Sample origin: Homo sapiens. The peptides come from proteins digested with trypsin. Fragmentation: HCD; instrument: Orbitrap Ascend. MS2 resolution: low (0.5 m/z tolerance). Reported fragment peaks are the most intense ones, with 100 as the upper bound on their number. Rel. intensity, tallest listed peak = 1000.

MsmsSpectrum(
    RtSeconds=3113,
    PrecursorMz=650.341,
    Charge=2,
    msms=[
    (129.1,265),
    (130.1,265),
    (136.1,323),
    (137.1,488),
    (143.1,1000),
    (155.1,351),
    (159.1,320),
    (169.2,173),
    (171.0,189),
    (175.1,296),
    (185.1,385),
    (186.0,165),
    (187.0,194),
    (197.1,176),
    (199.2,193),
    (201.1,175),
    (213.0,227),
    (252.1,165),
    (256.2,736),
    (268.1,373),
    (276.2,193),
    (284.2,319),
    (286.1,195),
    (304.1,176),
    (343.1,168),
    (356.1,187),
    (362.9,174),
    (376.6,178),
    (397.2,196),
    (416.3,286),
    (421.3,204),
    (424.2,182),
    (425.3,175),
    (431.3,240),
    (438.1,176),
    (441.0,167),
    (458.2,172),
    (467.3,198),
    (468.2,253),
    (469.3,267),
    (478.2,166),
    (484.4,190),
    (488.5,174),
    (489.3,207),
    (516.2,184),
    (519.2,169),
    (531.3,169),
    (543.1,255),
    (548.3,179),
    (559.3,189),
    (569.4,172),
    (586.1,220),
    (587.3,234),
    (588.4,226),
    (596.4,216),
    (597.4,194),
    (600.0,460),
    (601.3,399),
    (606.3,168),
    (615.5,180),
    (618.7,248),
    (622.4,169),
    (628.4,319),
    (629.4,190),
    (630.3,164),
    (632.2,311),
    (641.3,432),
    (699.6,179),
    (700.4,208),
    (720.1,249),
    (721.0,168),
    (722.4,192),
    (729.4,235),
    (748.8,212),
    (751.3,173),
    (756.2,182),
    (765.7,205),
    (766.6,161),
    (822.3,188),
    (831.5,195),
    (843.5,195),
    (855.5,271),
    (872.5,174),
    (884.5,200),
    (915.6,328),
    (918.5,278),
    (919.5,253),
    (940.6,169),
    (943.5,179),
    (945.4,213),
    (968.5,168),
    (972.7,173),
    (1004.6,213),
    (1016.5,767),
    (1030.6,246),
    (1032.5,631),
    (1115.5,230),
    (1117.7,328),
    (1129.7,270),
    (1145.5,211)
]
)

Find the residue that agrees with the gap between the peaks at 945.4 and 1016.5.
For a gap of 71.1, the match is alanine (A), with residue mass 71.0.

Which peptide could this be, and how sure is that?
1. [Carbamidomethyl]-LLANMVYQYK, probability 90%

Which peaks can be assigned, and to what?
ion	m/z
y4	601.3
y5	700.4
y6	831.5
y6(2+)	416.3
y7	945.4
y8	1016.5
y9	1129.7
b1	171.0
b2	284.2
b4	469.3
y1-H2O	129.1
a1	143.1
a2	256.2
p-H2O(2+)	641.3
immonium Y	136.1

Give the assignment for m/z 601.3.
The signal at m/z 601.3 is annotated y4: the last 4 residues (YQYK), charge 1+.

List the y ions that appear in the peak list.
y4, y5, y6, y7, y8 and y9.

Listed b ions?
b1, b2 and b4.